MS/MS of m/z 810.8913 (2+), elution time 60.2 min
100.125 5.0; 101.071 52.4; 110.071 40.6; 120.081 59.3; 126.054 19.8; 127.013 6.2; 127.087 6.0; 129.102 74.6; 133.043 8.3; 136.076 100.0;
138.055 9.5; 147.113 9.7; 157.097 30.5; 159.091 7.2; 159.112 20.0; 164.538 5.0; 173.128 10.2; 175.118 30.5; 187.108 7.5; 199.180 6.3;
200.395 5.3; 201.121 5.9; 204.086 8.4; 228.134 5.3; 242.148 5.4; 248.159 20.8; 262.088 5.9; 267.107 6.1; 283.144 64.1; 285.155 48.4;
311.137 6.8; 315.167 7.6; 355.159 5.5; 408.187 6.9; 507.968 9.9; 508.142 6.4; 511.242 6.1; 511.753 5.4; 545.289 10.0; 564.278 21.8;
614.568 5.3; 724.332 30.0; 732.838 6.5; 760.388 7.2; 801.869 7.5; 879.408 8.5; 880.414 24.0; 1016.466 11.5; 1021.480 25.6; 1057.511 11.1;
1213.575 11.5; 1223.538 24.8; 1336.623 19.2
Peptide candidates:
  GVQLSDWRDGVC[Carbamidomethyl]TK [99%]
Mods: carbamidomethylation on C12
Formula: C68H109N21O23S
Theoretical neutral mass: 1619.7726 Da
Precursor error: -2.8 ppm
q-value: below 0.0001
Order not shown by the fragments: G1-V2, S5-D6, W7-D9, G10-V11
Fragment annotation:
y1	147.113
y2	248.159
y3	408.187
y5	564.278
y8	1021.480
y8²⁺	511.242
y10	1223.538
y11	1336.623
y12²⁺	732.838
b2	157.097
b3	285.155
b9	1057.511
b11	1213.575
y12-NH3²⁺	724.332
a2	129.102
p-H2O²⁺	801.869
immonium Q	101.071
immonium C(cam)	133.043
immonium W	159.091

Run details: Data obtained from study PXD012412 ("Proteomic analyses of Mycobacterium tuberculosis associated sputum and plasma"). Organisms in this study: Mycobacterium tuberculosis and Homo sapiens. Sample conditions: extract: FASP tryptic digest. Protease used: trypsin. Spectra were acquired by HCD fragmentation; the instrument was Q Exactive.